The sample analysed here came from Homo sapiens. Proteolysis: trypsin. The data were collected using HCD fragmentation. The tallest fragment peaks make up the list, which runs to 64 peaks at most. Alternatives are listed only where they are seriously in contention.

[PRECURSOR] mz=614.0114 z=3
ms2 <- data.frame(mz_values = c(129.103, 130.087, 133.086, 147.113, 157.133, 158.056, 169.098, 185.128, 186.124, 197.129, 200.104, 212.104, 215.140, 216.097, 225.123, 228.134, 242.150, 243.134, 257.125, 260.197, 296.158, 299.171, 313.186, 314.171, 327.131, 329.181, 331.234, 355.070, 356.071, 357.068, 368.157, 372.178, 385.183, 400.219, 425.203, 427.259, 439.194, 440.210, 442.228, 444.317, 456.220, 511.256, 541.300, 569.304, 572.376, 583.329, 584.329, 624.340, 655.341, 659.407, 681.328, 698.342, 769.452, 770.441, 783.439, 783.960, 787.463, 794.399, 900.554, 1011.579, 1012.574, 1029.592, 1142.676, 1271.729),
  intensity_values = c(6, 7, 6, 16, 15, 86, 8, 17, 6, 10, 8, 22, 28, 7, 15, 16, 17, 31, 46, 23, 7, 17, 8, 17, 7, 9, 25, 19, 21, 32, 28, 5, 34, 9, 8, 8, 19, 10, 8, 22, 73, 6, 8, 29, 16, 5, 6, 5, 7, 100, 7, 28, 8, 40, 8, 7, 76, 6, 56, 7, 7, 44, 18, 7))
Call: [Carbamyl]-NVQALEIELQSQLALK, probability 0.99
Mods: carbamylation on the N-terminus
Molecular formula: C80H138N22O27
Error: +1.2 ppm
Protein match: Keratin, type I cytoskeletal 10 (KRT10, P13645)
Position in protein: 371-386
Species: Homo sapiens
Measured neutral mass: 1839.012 Da
Peak annotations:
mz,ion
129.103,y(1)-H2O
130.087,y(1)-NH3
147.113,y(1)
157.133,int(AL-CO)
158.056,b(1)
185.128,int(AL)
200.104,int(QA)
215.140,int(LE-CO)
216.097,int(QS)
225.123,int(LE-H2O)
228.134,int(VQ)
242.150,int(LQ)
243.134,int(LE)
257.125,b(2)
260.197,y(2)
296.158,int(ALE-H2O)
299.171,int(VQA)
313.186,int(QAL)
314.171,int(ALE)
329.181,int(LQS)
331.234,y(3)
368.157,b(3)-NH3
372.178,int(EIE)
385.183,b(3)
400.219,int(SQLA)
439.194,b(4)-NH3
442.228,int(QALE)
444.317,y(4)
456.220,b(4)
569.304,b(5)
572.376,y(5)
659.407,y(6)
698.342,b(6)
769.452,y(7)-H2O
770.441,y(7)-NH3
787.463,y(7)
794.399,b(7)-NH3
900.554,y(8)
1011.579,y(9)-H2O
1012.574,y(9)-NH3
1029.592,y(9)
1142.676,y(10)
1271.729,y(11)